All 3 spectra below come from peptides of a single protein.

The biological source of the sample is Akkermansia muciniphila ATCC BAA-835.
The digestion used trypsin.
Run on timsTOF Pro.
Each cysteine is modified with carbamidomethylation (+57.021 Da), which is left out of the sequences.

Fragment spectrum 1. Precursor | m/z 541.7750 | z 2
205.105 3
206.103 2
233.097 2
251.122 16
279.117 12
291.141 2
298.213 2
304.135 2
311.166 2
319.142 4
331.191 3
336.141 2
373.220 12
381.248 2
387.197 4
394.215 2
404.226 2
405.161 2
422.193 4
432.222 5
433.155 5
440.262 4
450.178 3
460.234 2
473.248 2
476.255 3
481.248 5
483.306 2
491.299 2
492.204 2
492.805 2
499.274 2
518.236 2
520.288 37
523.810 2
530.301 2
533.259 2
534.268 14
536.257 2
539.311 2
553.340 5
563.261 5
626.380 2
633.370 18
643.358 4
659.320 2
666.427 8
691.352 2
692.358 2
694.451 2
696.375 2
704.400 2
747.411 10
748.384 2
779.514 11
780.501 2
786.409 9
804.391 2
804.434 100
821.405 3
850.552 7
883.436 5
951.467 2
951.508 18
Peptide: MFGNLFTPR, firm
Fragment assignments:
y3	373.220
y4	520.288
y5	633.370
y6	747.411
y7	804.434
y8	951.508
y8^2+	476.255
b2	279.117
b3	336.141
b4	450.178
b5	563.261
y7-NH3^2+	394.215
b4-NH3	433.155
a2	251.122
precursor-NH3^2+	533.259
internal FGN	319.142
internal FGNL	432.222
Another precursor seems to contribute: TMALLIPAPR, charge 2, m/z 541.82; its peaks: b2 233.097, y4 440.262, b5 530.301, y6 666.427, y7 779.514, y8 850.552

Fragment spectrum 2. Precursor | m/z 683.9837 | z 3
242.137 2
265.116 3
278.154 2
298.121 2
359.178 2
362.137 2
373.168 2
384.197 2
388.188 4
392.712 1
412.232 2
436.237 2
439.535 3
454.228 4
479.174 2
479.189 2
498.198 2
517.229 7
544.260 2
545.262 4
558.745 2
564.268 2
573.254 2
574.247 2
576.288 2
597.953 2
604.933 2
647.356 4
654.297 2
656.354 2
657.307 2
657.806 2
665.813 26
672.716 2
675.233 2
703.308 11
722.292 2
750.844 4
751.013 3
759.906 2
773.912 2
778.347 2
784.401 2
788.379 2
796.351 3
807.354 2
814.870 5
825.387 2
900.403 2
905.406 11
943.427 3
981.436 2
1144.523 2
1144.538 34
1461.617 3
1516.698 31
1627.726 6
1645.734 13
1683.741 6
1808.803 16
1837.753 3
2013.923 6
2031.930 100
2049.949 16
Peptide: QLYEWWGTDSHNIAMAK, firm
Fragment assignments:
y6	647.356
y7	784.401
y7^2+	392.712
y10^2+	544.260
y11	1144.538
y12^2+	665.813
y13	1516.698
y14	1645.734
y15	1808.803
y7-NH3^2+	384.197
y11-NH3^2+	564.268
y12-NH3^2+	657.307
y14-H2O	1627.726
y14-NH3^2+	814.870
b3-NH3	388.188
b4-NH3	517.229
b5-NH3	703.308
b13-NH3^2+	807.354
b14-H2O	1683.741
b16-H2O^2+	943.427
precursor	2049.949
internal WW	373.168
internal YEW	479.189
y12-NH3^2+ isotope	657.806

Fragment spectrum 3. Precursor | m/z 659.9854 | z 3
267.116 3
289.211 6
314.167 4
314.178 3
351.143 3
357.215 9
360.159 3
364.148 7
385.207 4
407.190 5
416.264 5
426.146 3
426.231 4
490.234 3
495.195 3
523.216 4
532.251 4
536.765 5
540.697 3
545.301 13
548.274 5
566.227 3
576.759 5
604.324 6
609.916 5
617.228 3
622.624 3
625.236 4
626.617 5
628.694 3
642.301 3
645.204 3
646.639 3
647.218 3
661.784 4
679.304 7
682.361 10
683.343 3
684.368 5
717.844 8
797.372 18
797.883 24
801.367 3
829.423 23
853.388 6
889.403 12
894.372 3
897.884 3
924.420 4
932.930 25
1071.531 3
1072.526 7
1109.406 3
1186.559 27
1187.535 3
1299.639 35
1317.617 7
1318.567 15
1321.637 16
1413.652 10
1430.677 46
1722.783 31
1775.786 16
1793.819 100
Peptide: LAAEYMLDNQFHEQLR, firm
Fragment assignments:
y3	416.264
y4	545.301
y5	682.361
y6	829.423
y8	1071.531
y9	1186.559
y10	1299.639
y11	1430.677
y12^2+	797.372
y13	1722.783
y14	1793.819
y15^2+	932.930
b4	385.207
b5	548.274
b6	679.304
y11-NH3	1413.652
y13-NH3^2+	853.388
y14-H2O	1775.786
y15-NH3^2+	924.420
b8-H2O	889.403
a4	357.215
internal MLD	360.159
internal AEY	364.148
internal YMLD	523.216

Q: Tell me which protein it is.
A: protein-tyrosine-phosphatase (Amuc_2079, B2UPB7).

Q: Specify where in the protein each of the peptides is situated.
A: MFGNLFTPR (1-9), LAAEYMLDNQFHEQLR (93-108), QLYEWWGTDSHNIAMAK (201-217).

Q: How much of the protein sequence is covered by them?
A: 42 of its 223 residues (19%).